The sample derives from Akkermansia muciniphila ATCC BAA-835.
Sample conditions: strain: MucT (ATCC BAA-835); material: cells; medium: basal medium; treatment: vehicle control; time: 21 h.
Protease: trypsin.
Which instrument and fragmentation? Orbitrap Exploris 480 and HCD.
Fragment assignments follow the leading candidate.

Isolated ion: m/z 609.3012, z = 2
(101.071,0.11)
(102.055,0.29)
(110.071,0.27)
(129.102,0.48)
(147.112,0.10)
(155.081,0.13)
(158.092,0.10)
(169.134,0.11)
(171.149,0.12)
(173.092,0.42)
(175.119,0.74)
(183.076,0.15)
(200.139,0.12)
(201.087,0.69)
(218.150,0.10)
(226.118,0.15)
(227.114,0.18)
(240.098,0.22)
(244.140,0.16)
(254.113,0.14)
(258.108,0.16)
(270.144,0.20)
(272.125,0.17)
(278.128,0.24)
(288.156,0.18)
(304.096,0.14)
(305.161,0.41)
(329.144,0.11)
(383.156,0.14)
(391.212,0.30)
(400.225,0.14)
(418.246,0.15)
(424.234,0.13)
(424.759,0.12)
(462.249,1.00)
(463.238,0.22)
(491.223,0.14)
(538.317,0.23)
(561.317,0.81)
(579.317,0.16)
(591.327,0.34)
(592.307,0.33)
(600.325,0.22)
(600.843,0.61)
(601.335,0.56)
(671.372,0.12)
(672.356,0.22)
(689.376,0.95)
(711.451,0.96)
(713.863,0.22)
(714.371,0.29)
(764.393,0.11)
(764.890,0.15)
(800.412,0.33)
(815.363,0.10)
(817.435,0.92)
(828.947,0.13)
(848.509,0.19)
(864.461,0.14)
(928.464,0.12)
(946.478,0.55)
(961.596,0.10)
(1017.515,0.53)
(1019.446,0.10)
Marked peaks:
101.071: Imm-Q
102.055: a1
158.092: y1-NH3
173.092: a2
175.119: y1
183.076: b2-H2O
201.087: b2
240.098: int. EQ-H2O
254.113: b3-H2O
258.108: int. EQ
272.125: b3
278.128: y2
329.144: int. AEQ
383.156: b4-H2O
391.212: y3
462.249: y4
561.317: y5
672.356: y6-NH3
689.376: y6
800.412: y7-NH3
817.435: y7
928.464: y8-H2O
946.478: y8
1017.515: y9
Shortlist:
- EAAEQQVALCR: 0.99
Modifications: none | Chemical formula: C49H84N16O18S | Calculated mass: 1216.5870 Da | Mass error: +0.7 ppm | Cleavages seen: 9 of 10 | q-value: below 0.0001 | Protein's organism: Akkermansia muciniphila | Measured neutral mass: 1216.588 Da | Order taken from the database: E1-A2